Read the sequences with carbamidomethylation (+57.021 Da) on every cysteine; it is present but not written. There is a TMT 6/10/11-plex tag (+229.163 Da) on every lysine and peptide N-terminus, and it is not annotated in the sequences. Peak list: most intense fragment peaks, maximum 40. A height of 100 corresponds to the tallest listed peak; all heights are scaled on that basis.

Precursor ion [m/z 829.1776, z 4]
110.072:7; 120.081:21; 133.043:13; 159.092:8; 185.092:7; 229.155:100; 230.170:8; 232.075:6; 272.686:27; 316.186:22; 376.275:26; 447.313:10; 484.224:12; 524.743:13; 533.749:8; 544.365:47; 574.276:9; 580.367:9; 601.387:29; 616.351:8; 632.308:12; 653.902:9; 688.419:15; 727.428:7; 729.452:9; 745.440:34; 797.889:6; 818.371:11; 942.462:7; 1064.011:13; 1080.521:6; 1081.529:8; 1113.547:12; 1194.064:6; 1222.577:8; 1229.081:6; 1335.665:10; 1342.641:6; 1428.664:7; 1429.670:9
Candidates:
1) TDANGEFTVGIPHAGWWGVCALGSGPAK, uncertain
Measured neutral mass: 3312.681 Da
Fragment matches:
- imm(H), 110.072
- imm(F), 120.081
- imm(C(cam)), 133.043
- imm(W), 159.092
- tag ion, 230.170
- y3++, 272.686
- y1+, 376.275
- y2+, 447.313
- y3+, 544.365
- y4+, 601.387
- y5+, 688.419
- y6-H2O+, 727.428
- y6+, 745.440

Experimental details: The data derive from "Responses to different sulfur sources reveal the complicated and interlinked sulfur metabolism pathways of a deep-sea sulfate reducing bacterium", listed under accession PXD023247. The origin of the sample is Oceanidesulfovibrio marinus. Recorded for this sample: run type: fraction series; strain: CS1; material: cells. The peptides come from proteins digested with trypsin. Acquired on Q Exactive Plus with HCD.